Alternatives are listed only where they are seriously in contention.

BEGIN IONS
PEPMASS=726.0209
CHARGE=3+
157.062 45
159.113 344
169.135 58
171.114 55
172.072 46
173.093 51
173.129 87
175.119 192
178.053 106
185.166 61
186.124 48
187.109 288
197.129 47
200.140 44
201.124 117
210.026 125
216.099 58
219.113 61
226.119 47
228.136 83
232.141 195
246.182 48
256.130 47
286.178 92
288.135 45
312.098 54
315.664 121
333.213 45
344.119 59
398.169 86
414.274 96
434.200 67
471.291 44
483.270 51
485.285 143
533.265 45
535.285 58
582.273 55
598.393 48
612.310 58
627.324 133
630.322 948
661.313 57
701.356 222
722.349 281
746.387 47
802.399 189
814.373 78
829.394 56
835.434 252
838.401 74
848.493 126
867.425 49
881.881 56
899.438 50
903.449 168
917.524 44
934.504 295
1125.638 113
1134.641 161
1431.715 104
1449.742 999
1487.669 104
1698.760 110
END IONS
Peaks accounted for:
  175.119 y1
  232.141 y2
  434.200 y4
  533.265 y5
  630.322 y6
  315.664 y6²⁺
  701.356 y7
  802.399 y8
  903.449 y9
  867.425 y17²⁺
  344.119 b4
  612.310 y6-H2O
Proposed peptide: DGNGVSQLKDSTATTAPVSDGR [90%]
Modifications: none
Molecular formula: C87H146N28O37
Calculated monoisotopic mass: 2175.0404 Da
Precursor mass error: +0.2 ppm
Intensity explained: 28%
Protein: Serine/threonine-protein kinase GIN4 (GIN4, Q12263)
Position in protein: 764-785
Species: Saccharomyces cerevisiae
Observed mass: 2175.041 Da
Residues whose order the peaks leave open: D1-G4, S6-A13, S19-D20

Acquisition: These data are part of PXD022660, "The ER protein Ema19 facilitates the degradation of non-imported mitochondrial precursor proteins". The study covers Chlamydomonas reinhardtii and Saccharomyces cerevisiae. Yeast grown in full glucose medium, glass-bead lysis, GFP-Trap pull-down, on-bead trypsin digest, C18 stage tips; 30 cm C18 column, 90 min gradient, Q Exactive HF, data-dependent top15 HCD. The sample: material: cell lysate; medium: full medium with 2% glucose; extract: GFP-Trap co-immunoprecipitation, on-bead tryptic digest. The peptides result from digestion with trypsin. Instrument = Q Exactive HF. Peaks come from MaxQuant's processed lists, in which most multiply charged fragments are given as 1+.